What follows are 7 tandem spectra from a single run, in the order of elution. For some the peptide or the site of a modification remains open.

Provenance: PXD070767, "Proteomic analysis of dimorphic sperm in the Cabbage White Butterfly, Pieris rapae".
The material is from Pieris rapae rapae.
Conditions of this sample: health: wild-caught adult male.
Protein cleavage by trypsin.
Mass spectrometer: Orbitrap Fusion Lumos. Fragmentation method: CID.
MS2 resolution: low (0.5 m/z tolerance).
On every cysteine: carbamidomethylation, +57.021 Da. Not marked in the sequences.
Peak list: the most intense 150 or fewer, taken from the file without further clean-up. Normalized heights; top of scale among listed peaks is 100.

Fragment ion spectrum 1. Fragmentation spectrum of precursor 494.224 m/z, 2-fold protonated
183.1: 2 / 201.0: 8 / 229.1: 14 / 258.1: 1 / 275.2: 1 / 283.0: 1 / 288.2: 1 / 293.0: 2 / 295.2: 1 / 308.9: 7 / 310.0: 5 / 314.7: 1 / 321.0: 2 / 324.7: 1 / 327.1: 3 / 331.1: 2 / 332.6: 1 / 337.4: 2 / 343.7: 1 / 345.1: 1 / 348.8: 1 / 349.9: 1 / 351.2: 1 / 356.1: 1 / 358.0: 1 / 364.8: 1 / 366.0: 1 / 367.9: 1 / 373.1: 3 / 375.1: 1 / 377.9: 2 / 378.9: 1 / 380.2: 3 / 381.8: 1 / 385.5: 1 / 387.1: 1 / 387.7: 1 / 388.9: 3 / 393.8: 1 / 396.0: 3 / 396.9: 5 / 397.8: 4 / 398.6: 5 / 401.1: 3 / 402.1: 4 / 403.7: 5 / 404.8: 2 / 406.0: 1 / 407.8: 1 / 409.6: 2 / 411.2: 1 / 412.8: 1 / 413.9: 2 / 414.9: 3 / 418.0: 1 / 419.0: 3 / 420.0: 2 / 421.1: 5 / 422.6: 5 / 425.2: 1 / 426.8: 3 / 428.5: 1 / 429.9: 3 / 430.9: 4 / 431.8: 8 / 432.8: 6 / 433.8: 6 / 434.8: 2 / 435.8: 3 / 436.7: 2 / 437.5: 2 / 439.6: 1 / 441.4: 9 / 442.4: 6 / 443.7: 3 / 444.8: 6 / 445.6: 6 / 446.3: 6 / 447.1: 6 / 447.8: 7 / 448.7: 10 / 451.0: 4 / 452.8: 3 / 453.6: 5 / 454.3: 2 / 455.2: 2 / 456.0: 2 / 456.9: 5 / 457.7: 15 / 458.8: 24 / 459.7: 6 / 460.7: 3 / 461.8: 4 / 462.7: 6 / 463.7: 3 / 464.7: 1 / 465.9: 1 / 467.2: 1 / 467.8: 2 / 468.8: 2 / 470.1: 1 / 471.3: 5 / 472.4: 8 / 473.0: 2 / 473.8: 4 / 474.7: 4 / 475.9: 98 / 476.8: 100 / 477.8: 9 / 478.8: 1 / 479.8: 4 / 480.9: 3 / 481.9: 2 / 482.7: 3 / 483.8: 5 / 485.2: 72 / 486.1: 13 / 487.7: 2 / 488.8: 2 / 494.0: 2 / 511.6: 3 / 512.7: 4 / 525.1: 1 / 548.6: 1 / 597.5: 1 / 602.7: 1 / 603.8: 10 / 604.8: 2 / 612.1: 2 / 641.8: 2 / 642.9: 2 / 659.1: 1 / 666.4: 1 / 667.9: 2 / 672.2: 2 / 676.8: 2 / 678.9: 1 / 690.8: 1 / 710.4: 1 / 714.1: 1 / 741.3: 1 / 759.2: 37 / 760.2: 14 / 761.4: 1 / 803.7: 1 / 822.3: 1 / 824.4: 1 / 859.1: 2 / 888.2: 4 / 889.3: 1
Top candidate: no confident match

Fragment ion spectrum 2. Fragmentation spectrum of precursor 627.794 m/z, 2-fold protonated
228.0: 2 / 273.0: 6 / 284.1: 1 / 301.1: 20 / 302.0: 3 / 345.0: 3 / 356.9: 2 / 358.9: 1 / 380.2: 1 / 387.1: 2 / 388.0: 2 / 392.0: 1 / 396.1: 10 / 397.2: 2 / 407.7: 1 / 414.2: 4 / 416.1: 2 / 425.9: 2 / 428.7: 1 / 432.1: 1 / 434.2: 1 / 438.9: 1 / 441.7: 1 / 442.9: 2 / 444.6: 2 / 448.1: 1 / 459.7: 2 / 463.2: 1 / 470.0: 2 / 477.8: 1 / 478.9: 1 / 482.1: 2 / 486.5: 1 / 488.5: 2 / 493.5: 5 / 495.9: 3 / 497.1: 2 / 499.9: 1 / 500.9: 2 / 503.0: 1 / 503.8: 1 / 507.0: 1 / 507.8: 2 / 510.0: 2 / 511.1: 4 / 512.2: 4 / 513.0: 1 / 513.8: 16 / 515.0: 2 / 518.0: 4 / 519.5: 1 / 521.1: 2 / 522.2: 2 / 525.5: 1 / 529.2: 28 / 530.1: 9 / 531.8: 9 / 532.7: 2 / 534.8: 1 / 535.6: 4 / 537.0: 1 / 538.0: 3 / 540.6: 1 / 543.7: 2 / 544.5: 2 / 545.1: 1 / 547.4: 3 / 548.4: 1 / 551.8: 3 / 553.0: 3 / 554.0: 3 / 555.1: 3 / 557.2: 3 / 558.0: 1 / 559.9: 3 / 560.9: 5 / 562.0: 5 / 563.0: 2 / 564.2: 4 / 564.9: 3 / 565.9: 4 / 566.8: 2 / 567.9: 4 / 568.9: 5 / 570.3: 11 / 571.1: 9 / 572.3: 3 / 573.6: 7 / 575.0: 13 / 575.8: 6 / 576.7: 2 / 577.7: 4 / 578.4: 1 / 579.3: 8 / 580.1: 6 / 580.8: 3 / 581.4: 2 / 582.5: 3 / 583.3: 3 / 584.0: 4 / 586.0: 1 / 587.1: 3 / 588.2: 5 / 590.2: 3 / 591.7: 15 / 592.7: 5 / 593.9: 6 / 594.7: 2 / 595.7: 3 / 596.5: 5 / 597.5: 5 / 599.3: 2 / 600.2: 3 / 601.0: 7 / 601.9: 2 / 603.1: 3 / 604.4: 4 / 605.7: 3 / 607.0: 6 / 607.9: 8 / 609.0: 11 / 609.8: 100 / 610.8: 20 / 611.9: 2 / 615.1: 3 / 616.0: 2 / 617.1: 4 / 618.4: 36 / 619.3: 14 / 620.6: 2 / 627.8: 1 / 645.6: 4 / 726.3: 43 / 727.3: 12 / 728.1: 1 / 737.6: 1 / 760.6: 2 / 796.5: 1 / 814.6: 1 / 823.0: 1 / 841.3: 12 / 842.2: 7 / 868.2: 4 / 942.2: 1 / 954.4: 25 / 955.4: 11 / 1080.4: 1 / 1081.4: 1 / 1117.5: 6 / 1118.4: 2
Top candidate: HYIDPNQPDR
Match probability: 80%
Fragment matches: 301.1 b(2)+, 396.1 b(3)-H2O+, 397.2 b(3)-H2O+ M+1, 414.2 b(3)+, 511.1 b(4)-H2O+, 529.2 b(4)+, 530.1 b(4)+ M+1, 618.4 parent-H2O++, 726.3 y(6)+, 727.3 y(6)+ M+1, 841.3 y(7)+, 842.2 y(7)+ M+1, 868.2 b(7)+, 954.4 y(8)+, 955.4 y(8)+ M+1, 1117.5 y(9)+, 1118.4 y(9)+ M+1

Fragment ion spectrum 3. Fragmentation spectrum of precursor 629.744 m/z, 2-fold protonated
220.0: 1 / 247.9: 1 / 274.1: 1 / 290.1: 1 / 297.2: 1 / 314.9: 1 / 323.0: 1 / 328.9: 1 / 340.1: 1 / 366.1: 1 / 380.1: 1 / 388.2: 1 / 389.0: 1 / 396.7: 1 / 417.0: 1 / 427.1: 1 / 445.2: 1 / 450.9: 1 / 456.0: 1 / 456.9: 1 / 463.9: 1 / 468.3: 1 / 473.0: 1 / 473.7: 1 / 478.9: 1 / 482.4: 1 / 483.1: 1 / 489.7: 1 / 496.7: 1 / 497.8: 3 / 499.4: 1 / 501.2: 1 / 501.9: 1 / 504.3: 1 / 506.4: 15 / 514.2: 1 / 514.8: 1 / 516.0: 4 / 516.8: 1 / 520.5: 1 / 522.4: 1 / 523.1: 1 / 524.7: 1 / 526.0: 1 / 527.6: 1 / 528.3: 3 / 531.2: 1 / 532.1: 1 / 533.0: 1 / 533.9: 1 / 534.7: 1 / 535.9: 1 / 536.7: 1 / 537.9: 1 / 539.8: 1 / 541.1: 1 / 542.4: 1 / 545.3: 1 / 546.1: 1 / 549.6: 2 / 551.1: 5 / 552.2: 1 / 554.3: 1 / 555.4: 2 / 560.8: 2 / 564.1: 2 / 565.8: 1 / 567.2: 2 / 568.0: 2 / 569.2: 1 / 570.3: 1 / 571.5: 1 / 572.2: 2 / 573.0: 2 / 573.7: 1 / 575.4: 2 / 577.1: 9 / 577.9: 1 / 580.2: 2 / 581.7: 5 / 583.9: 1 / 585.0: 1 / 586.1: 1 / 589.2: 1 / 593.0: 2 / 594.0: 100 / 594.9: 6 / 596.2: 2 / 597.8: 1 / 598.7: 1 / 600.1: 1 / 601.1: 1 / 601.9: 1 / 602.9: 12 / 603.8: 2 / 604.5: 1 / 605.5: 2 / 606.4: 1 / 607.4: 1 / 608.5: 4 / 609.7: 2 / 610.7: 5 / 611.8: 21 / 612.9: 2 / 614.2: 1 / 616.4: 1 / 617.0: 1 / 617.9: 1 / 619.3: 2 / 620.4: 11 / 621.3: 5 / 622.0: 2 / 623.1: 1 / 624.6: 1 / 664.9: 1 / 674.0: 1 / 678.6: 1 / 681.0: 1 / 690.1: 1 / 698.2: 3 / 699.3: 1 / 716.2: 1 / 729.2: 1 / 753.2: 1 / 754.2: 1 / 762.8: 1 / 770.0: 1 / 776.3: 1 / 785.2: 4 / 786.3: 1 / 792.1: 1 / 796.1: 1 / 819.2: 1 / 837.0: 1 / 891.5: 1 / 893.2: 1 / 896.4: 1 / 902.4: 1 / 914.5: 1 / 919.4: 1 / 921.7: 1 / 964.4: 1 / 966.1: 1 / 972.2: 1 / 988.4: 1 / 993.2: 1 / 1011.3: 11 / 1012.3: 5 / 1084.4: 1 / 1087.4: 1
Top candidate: CSPESFTCDR
Match probability: 65%
Fragment matches: 506.4 y(8)++, 551.1 y(4)+, 552.2 y(4)+ M+1, 620.4 parent-H2O++, 698.2 y(5)+, 699.3 y(5)+ M+1, 785.2 y(6)+, 786.3 y(6)+ M+1, 1011.3 y(8)+, 1012.3 y(8)+ M+1

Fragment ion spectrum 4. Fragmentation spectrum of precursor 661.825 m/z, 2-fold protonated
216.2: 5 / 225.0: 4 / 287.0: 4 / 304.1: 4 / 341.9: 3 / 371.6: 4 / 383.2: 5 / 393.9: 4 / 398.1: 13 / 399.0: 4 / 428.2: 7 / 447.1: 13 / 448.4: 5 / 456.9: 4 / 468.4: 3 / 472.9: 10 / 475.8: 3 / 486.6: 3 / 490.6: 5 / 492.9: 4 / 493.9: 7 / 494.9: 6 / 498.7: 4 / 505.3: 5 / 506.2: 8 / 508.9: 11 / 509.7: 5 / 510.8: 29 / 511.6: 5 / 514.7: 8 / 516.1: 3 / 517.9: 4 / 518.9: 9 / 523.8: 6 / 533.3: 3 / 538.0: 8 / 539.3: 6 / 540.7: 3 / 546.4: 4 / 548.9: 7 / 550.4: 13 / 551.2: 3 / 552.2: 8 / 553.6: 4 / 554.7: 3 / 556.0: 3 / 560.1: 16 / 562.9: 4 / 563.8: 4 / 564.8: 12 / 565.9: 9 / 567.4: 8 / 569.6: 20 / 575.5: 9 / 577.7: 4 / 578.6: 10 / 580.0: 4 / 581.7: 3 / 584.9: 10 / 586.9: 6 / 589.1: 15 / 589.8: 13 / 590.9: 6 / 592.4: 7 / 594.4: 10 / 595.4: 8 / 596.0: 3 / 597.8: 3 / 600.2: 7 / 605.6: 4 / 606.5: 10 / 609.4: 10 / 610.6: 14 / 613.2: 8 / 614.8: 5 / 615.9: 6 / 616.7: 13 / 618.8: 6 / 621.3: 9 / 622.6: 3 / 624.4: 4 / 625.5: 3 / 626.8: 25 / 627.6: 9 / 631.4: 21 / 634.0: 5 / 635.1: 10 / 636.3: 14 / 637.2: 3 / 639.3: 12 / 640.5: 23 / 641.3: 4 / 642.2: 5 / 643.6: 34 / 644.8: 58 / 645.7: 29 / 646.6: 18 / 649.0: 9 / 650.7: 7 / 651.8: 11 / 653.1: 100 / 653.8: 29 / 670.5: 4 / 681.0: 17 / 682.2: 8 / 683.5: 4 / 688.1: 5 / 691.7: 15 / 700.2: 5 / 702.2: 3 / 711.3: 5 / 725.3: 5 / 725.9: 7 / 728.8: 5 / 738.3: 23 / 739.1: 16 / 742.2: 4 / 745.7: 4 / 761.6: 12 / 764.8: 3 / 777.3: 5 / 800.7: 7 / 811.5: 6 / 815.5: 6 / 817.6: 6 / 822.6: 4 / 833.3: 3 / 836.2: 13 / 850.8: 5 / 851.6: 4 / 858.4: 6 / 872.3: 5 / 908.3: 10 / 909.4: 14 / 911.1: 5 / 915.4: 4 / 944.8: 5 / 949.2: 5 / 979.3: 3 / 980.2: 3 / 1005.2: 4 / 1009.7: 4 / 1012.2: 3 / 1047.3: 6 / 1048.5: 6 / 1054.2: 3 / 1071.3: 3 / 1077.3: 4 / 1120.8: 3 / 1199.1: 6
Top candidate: GASQAGLGSFGNTR
Match probability: 80%
Fragment matches: 398.1 b(5)-NH3+, 399.0 b(5)-NH3+ M+1, 447.1 y(4)+, 594.4 y(5)+, 642.2 b(8)+, 653.1 parent-H2O++, 681.0 y(6)+, 711.3 b(9)-H2O+, 738.3 y(7)+, 833.3 y(8)-H2O+, 858.4 b(10)-H2O+, 908.3 y(9)+, 915.4 b(11)-H2O+, 979.3 y(10)+, 1047.3 b(12)+

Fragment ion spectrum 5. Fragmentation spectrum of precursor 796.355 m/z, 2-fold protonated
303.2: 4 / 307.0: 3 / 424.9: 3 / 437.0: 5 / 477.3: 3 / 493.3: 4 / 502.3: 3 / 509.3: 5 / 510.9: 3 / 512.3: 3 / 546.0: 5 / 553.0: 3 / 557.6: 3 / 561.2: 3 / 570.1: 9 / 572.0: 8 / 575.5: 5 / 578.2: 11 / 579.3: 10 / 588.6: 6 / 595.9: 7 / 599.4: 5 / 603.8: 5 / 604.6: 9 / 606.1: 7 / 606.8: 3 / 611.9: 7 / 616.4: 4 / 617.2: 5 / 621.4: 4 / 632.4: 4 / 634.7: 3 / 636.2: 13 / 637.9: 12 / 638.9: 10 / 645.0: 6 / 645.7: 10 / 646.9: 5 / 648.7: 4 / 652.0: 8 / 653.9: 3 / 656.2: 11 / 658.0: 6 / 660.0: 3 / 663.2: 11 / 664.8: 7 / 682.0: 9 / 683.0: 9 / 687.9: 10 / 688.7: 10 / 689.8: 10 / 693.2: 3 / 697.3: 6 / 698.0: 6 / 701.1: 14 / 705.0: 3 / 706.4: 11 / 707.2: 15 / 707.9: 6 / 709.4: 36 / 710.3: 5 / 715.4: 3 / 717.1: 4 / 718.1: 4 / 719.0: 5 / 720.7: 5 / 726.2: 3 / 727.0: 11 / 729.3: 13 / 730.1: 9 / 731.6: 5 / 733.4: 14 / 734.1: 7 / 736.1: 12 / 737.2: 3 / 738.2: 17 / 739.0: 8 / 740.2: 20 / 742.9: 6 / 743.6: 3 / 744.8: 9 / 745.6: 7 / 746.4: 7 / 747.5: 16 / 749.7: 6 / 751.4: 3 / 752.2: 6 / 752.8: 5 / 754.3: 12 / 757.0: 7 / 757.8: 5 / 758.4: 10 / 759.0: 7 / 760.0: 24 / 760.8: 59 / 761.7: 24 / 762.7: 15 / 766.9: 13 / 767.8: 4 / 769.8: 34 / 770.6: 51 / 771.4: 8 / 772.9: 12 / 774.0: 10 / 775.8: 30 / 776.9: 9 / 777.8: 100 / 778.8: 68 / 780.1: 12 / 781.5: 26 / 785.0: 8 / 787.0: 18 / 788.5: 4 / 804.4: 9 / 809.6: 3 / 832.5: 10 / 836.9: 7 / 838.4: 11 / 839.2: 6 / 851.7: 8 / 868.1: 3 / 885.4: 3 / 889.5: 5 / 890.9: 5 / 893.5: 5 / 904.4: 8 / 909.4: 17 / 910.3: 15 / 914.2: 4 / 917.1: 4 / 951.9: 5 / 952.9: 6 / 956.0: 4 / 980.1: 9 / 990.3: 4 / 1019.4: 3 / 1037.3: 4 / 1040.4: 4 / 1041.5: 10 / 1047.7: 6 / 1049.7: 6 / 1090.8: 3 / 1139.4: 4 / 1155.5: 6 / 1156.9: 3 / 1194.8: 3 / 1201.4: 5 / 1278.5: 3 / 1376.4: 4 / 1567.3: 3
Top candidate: SSFDDMAEGTTFKR
Match probability: 75%
Fragment matches: 303.2 y(2)+, 709.4 y(6)+, 710.3 y(6)+ M+1, 736.1 b(7)-H2O+, 737.2 b(7)-H2O+ M+1, 754.3 b(7)+, 838.4 y(7)+, 839.2 y(7)+ M+1, 909.4 y(8)+, 1041.5 b(10)+, 1155.5 y(10)+

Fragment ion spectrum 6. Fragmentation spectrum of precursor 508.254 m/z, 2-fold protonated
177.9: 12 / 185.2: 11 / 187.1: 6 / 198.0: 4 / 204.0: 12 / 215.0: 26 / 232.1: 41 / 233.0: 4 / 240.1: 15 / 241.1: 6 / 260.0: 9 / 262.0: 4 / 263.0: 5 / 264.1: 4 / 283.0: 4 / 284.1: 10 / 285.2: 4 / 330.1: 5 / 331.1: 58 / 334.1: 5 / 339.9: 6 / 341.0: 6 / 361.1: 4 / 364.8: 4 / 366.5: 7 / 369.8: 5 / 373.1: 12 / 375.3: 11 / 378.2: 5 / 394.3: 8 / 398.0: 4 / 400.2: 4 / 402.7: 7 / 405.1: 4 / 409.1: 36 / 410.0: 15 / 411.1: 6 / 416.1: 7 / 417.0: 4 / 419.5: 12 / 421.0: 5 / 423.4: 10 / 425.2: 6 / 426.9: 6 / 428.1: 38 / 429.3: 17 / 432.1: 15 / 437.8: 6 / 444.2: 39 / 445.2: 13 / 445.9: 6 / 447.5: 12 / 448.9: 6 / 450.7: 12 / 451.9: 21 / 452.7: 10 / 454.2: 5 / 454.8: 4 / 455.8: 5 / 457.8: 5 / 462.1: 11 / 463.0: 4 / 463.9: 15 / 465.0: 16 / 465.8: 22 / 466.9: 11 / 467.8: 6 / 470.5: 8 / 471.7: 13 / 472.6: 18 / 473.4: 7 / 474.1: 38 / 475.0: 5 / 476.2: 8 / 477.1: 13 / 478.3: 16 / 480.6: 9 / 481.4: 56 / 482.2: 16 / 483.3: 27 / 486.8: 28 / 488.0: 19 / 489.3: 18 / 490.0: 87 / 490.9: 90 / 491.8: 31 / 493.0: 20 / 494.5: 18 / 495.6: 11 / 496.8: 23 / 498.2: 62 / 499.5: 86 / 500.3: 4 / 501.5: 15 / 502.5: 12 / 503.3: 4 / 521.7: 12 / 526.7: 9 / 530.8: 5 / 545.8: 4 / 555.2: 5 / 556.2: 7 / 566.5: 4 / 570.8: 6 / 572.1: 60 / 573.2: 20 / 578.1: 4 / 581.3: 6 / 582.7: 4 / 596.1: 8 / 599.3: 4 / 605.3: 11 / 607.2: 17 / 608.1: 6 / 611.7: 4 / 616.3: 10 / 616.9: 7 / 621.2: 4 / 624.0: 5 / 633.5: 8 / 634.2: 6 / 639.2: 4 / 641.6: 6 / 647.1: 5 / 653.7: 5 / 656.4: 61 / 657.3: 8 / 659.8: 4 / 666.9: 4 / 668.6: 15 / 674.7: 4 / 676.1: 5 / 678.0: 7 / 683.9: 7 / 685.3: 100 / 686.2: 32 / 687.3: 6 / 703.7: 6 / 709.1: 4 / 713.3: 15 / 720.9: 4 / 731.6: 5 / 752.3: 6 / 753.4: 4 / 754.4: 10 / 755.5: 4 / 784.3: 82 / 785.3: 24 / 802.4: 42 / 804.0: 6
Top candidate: ACVLYFSR
Match probability: 90%
Monoisotopic mass: 1014.4957 Da
Intensity explained: 28%
Fragment matches: 204.0 a(2)+, 232.1 b(2)+, 262.0 y(2)+, 331.1 b(3)+, 409.1 y(3)+, 444.2 b(4)+, 445.2 b(4)+ M+1, 499.5 parent-H2O++, 572.1 y(4)+, 573.2 y(4)+ M+1, 607.2 b(5)+, 608.1 b(5)+ M+1, 685.3 y(5)+, 686.2 y(5)+ M+1, 784.3 y(6)+, 785.3 y(6)+ M+1

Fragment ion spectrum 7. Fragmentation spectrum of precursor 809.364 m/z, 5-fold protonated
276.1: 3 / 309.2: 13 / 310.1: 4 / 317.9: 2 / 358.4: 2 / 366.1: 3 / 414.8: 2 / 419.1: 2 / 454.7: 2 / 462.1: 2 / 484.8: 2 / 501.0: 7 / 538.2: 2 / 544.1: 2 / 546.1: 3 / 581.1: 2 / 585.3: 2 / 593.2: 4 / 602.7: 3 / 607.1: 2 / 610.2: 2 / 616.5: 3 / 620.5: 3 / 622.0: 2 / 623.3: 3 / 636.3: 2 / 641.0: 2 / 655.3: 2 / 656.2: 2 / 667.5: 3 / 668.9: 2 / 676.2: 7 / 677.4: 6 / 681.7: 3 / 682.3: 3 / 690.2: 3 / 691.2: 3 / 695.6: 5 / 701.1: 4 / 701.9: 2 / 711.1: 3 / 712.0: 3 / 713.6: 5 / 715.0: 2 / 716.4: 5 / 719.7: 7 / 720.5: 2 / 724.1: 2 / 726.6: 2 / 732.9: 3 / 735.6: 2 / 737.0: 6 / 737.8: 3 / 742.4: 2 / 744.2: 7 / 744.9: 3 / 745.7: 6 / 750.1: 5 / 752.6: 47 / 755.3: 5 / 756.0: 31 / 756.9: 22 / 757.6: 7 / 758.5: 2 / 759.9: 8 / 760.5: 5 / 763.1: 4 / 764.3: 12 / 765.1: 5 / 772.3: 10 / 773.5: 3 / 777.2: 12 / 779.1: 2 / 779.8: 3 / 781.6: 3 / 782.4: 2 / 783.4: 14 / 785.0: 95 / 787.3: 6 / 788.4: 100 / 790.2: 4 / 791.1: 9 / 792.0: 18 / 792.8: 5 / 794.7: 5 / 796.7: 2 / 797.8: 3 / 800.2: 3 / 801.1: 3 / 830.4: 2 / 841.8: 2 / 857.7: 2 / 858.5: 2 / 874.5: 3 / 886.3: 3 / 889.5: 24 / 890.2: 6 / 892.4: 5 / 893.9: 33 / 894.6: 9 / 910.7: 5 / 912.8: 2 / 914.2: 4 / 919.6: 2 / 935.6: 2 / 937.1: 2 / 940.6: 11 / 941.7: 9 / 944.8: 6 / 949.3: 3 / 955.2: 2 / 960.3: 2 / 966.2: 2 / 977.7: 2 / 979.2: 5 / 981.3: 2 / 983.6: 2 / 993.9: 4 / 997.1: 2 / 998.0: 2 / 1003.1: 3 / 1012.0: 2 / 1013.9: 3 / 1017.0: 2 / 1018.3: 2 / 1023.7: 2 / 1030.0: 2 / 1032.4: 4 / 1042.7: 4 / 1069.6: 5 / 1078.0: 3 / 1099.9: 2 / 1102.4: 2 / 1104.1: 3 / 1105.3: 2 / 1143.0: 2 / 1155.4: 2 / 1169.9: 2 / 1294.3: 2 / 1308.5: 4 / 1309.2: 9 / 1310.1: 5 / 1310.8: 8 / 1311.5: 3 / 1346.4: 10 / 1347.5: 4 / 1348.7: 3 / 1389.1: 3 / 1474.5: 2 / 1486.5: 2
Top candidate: unassigned